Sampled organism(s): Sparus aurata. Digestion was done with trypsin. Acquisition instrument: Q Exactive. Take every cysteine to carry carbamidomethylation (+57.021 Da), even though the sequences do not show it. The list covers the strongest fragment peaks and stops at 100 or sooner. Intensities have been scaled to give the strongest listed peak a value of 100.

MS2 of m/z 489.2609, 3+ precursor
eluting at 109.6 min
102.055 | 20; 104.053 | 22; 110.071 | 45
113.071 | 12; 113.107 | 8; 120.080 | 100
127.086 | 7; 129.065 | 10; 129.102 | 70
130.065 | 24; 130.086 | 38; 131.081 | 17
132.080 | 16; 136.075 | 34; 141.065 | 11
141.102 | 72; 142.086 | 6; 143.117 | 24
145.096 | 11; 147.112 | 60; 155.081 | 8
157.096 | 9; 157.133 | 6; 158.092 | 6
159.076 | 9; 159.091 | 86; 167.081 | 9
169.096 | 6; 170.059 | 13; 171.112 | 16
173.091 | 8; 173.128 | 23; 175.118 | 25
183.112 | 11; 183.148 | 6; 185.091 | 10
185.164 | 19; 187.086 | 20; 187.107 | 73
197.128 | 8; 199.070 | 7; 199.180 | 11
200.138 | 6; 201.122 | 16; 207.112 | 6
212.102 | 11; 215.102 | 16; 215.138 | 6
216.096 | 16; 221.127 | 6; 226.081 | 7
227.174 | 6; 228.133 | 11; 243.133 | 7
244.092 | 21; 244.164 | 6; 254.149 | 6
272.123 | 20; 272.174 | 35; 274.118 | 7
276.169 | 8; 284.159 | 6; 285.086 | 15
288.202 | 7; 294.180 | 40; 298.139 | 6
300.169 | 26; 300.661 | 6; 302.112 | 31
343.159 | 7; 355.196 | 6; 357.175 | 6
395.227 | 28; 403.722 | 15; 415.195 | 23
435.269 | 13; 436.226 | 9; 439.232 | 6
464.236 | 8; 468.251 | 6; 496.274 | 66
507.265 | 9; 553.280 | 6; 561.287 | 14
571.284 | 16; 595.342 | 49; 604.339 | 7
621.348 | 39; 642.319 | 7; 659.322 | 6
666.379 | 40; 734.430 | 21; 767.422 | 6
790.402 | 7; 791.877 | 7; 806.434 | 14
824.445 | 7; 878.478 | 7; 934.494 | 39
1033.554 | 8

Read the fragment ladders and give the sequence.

Neutral mass 1464.761 Da (precursor m/z 489.2609, 3+).

y ions: C-terminus first, starting mass water plus a proton (19.018):
y1 147.112: +128.094 = K
y2 294.180: +147.068 = F
y3 395.227: +101.047 = T
y4 496.274: +101.047 = T
y5 595.342: +99.068 = V
y6 666.379: +71.037 = A
y7 767.422: +101.043 = T
y8 824.445: +57.023 = G
From: last y ion; to: whole peptide (MH+); difference: 641.32 = an unresolved gap

With a proton (1.007) as the starting point, the b ladder from the N-terminus reads:
b2 300.169: +299.162 = maybe L/I + W; order not shown
b3 415.195: +115.026 = D
b? 571.284: +156.089 = maybe R, or G + V; order not shown
b? 642.319: +71.035 = A

Sequence with mass gaps: [gap 299.162]D[gap 156.089]AGTAVTTFK.

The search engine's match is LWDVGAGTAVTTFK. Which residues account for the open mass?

LW weighs 299.163, for the gap of 299.162.
VG weighs 156.090, for the gap of 156.089.
Peptide mass: 1464.761 Da (calculated).

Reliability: near certain, 99%
Fragment ions: immonium F at 120.080, y1-H2O at 129.102, y1-NH3 at 130.086, y1 at 147.112, immonium W at 159.091, VGA internal at 228.133, DVG internal at 272.123, a2 at 272.174, y2-H2O at 276.169, y2 at 294.180, b2 at 300.169, DVGA internal at 343.159, y3 at 395.227, y8-H2O++ at 403.722, b3 at 415.195, y4 at 496.274, b5 at 571.284, y5 at 595.342, b6 at 642.319, y6 at 666.379, y7 at 767.422, y8-H2O at 806.434, y8 at 824.445, y10-H2O at 934.494, y11-H2O at 1033.554